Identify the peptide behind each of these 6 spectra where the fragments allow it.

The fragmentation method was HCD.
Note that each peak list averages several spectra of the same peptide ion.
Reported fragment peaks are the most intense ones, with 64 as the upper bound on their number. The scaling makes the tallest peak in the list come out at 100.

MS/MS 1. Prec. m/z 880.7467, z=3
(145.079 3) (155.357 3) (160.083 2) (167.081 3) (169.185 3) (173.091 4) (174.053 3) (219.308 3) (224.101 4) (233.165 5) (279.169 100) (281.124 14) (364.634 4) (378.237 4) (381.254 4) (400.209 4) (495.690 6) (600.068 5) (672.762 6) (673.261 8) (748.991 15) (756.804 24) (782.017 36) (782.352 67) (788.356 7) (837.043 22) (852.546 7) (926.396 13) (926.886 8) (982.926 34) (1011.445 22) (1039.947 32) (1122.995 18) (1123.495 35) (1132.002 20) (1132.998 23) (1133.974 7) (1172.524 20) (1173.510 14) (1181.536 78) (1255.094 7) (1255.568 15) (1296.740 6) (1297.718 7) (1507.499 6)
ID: SC[+57.0215]DKTHTC[+57.0215]PPC[+57.0215]PAPELLGGPSVFL - 0.90
Fragment matches: 279.169 y2, 378.237 y3, 1296.740 y13, 495.690 b8++, 672.762 b11++, 756.804 b13++, 926.396 b16++, 982.926 b17++, 1011.445 b18++, 1039.947 b19++, 1132.002 b21++, 1181.536 b22++, 1122.995 b21-H2O++, 1123.495 b21-NH3++, 1172.524 b22-H2O++, 673.261 b11++ M+1, 926.886 b16++ M+1

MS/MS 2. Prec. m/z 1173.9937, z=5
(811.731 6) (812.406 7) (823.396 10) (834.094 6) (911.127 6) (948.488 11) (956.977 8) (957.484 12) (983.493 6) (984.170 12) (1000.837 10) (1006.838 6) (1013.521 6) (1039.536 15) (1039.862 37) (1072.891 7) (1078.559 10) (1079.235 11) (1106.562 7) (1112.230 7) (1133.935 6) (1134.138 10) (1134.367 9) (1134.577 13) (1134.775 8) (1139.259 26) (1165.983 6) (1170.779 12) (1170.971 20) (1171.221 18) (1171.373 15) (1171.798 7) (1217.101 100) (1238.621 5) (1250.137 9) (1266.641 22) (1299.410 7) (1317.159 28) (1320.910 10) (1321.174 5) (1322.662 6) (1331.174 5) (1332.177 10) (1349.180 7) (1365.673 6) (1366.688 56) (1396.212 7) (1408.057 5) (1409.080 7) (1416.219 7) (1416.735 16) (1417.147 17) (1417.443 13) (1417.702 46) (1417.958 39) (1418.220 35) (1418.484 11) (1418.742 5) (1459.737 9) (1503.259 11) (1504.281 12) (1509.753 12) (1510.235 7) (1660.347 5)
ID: TVSWNSGALTSGVHTFPAVLQSSGLYSLSSVVTVPSSSLGTQTYIC[+57.0215]NVNHKPSNTK - 0.60
Fragment matches: 1217.101 y22++, 811.731 y22+++, 1266.641 y23++, 1317.159 y24++, 1366.688 y25++, 1416.219 y26++, 1459.737 y27++, 1503.259 y28++, 823.396 b16++, 956.977 b19++, 1013.521 b20++, 1331.174 b26++, 948.488 b19-NH3++, 1322.662 b26-NH3++, 1365.673 b27-H2O++, 1509.753 b30-NH3++, 957.484 b19++ M+1, 1416.735 y26++ M+1, 1510.235 b30-NH3++ M+1

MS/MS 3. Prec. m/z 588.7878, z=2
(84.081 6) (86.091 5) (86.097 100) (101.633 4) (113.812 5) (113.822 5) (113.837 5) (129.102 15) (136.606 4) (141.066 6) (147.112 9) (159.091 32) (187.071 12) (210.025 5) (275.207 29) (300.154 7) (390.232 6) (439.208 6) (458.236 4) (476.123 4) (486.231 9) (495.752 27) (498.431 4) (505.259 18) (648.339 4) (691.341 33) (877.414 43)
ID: ADIWWDDKK - 0.99
Fragment matches: 147.112 y1, 275.207 y2, 390.232 y3, 505.259 y4, 691.341 y5, 877.414 y6, 439.208 y6++, 495.752 y7++, 187.071 b2, 300.154 b3, 486.231 b4, 129.102 y1-H2O, 458.236 a4, 84.081 imm(K-NH3), 86.097 imm(L/I), 159.091 imm(W)

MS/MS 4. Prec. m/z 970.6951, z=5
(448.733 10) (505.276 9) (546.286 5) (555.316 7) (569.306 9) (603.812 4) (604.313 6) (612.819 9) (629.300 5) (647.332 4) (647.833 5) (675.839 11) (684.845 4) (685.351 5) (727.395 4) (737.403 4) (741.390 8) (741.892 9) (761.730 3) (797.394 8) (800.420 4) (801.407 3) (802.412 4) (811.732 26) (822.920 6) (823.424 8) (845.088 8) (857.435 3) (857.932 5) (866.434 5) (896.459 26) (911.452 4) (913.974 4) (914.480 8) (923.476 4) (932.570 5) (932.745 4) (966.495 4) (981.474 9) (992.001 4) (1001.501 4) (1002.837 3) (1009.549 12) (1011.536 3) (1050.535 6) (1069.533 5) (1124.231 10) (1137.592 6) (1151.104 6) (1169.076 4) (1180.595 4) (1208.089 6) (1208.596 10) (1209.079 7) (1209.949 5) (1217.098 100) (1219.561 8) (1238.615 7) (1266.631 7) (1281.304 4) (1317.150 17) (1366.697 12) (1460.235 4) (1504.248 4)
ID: SGVHTFPAVLQSSGLYSLSSVVTVPSSSLGTQTYIC[+57.0215]NVNHKPSNTK - 0.90
Fragment matches: 546.286 y5, 981.474 y17++, 1217.098 y22++, 811.732 y22+++, 1266.631 y23++, 1317.150 y24++, 1366.697 y25++, 911.452 y25+++, 629.300 b6, 797.394 b8, 896.459 b9, 448.733 b9++, 1009.549 b10, 505.276 b10++, 1137.592 b11, 569.306 b11++, 612.819 b12++, 684.845 b14++, 741.390 b15++, 822.920 b16++, 866.434 b17++, 966.495 b19++, 1208.089 y22-H2O++, 603.812 b12-H2O++, 604.313 b12-NH3++, 647.332 b13-H2O++, 647.833 b13-NH3++, 675.839 b14-H2O++, 857.435 b17-H2O++, 857.932 b17-NH3++, 913.974 b18-H2O++, 1001.501 b20-NH3++, 1050.535 b21-H2O++, 1151.104 b23-NH3++, 685.351 b14++ M+1, 741.892 b15++ M+1, 823.424 b16++ M+1, 914.480 b18-H2O++ M+1, 1208.596 y22-H2O++ M+1, 1209.079 y22-H2O++ M+2

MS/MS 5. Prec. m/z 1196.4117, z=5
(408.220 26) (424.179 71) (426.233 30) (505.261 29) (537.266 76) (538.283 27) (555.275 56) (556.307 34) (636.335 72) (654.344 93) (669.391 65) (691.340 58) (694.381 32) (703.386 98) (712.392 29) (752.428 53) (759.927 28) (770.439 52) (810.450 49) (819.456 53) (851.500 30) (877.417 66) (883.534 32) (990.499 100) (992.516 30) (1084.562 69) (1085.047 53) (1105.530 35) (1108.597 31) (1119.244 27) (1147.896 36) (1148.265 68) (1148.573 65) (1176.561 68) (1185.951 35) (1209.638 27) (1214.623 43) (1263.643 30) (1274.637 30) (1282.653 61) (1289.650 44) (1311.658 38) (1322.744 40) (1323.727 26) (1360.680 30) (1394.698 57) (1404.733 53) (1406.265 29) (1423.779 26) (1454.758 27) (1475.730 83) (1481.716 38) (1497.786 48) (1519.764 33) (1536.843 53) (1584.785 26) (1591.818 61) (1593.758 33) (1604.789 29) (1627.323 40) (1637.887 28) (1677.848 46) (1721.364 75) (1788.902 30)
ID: ESGPALVKPTQTLTLTC[+57.0215]TFSGFSLSTAGMSVGWIRQPPGKALEWLADIWWDDKK - 0.99
Fragment matches: 505.261 y4, 691.340 y5, 877.417 y6, 990.499 y7, 1105.530 y8, 1176.561 y9, 1289.650 y10, 1475.730 y11, 1604.789 y12, 1788.902 y14, 1084.562 y18++, 1148.573 y19++, 1404.733 y23++, 1497.786 y25++, 1591.818 y27++, 1627.323 y28++, 1677.848 y29++, 1721.364 y30++, 1214.623 y32+++, 1263.643 y33+++, 1282.653 y34+++, 1311.658 y35+++, 1360.680 y36+++, 555.275 b6, 654.344 b7, 1108.597 b11, 1209.638 b12, 1322.744 b13, 1423.779 b14, 712.392 b14++, 1536.843 b15, 1637.887 b16, 819.456 b16++, 424.179 b5-H2O, 537.266 b6-H2O, 636.335 b7-H2O, 703.386 b14-H2O++, 759.927 b15-H2O++, 810.450 b16-H2O++, 1085.047 y18++ M+1, 1323.727 b13 M+1

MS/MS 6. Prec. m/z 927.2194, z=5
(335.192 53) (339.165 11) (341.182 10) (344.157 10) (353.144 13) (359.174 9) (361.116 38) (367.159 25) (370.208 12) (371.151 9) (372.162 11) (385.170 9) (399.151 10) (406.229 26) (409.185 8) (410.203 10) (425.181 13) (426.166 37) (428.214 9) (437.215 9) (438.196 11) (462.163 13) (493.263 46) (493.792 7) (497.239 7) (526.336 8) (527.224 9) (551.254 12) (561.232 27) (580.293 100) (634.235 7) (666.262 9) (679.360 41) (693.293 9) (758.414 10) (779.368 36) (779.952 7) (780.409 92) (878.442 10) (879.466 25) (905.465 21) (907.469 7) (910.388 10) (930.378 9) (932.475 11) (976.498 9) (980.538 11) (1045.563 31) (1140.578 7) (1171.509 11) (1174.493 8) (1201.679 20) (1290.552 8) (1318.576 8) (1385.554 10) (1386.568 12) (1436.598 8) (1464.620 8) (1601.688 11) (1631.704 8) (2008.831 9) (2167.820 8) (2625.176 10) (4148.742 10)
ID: VTNMDPADTATYYC[+57.0215]ARDMIFNFYFDVWGQ[+0.9840]GTTVTVSSASTK - 0.30; or VTNMDPADTATYYC[+57.0215]ARDMIFN[+0.9840]FYFDVWGQGTTVTVSSASTK - 0.30
Fragment matches for the first candidate: 335.192 y3, 406.229 y4, 493.263 y5, 580.293 y6, 679.360 y7, 780.409 y8, 879.466 y9, 980.538 y10, 561.232 b5, 1290.552 b22-H2O++, 361.116 int(NMD), 385.170 int(PADT), 399.151 int(DPAD), 409.185 int(FNF), 425.181 int(NFY), 426.166 int(YFD), 462.163 int(TNMD)